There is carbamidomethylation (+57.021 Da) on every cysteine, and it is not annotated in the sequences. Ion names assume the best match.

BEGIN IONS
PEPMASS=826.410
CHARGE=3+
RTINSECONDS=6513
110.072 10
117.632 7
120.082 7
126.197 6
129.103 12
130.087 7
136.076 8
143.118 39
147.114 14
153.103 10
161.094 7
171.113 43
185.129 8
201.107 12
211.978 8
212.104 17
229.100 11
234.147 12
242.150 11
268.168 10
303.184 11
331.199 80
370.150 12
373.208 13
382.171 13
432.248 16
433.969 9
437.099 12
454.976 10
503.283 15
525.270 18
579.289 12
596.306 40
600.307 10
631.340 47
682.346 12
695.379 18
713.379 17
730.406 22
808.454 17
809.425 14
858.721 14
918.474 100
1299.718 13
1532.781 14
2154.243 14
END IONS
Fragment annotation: {"147.11": "y1 +K", "234.15": "y2 +S", "331.20": "y3 +P", "432.25": "y4 +T", "503.28": "y5 +A", "631.34": "y6 +Q", "730.41": "y7 +V", "918.47": "y9 +GM", "171.11": "b2 +VA", "129.10": "y1-H2O", "130.09": "y1-NH3", "713.38": "y7-NH3", "153.10": "b2-H2O", "143.12": "a2", "212.10": "PN internal", "110.07": "H immonium", "120.08": "F immonium"}
Sequence: VANTSSFHTTPNTSLGMVQATPSK as its M+1 isotope (prob. 60%) / VANTSSFHTTPN[Deamidated]TSLGMVQATPSK (prob. 15%) / VAN[Deamidated]TSSFHTTPNTSLGMVQATPSK (prob. 10%)
Measured neutral mass: 2476.208 Da (M+1 peak)

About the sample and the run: Species sampled: Homo sapiens. The sample: strain: HEK293T; material: cells; method: Q Exactive, data-dependent MS/MS. Proteins were cut into peptides with trypsin. Peptides were fragmented with HCD.